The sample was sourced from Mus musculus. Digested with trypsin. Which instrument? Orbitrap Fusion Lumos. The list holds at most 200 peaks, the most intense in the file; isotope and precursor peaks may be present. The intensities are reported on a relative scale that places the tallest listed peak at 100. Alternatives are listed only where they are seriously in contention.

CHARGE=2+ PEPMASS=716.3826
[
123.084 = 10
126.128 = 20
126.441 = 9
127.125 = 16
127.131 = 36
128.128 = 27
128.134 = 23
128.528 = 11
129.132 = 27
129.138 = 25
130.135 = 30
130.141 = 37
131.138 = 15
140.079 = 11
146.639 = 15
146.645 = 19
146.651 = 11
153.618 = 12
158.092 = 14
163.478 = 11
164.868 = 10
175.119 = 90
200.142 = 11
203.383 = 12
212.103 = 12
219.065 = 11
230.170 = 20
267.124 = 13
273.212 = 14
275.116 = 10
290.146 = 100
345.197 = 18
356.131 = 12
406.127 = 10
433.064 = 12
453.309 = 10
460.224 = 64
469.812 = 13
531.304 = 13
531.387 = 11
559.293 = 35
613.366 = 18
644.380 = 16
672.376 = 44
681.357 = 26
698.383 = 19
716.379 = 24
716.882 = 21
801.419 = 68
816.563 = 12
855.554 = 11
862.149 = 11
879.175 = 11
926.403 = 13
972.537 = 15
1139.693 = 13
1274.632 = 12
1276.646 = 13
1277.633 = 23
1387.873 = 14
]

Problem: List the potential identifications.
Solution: [TMT6plex]-DDVLEILDDR (confidence 0.99)

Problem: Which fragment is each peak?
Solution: 126.128 [tag reporter], 127.125 [tag reporter], 127.131 [tag reporter], 128.128 [tag reporter], 128.134 [tag reporter], 129.132 [tag reporter], 129.138 [tag reporter], 130.135 [tag reporter], 130.141 [tag reporter], 131.138 [tag reporter], 158.092 [y1-NH3], 175.119 [y1], 230.170 [tag ion], 290.146 [y2], 345.197 [b1], 460.224 [b2], 559.293 [b3], 644.380 [a4], 672.376 [b4], 716.379 [parent 2+], 716.882 [parent 2+ isotope], 801.419 [b5], 972.537 [y8]

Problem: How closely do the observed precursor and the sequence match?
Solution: Theoretical m/z 716.3801; mass error +3.5 ppm.

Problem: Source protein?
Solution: Epidermal growth factor receptor kinase substrate 8 (Eps8, Q08509), residues 554 to 563.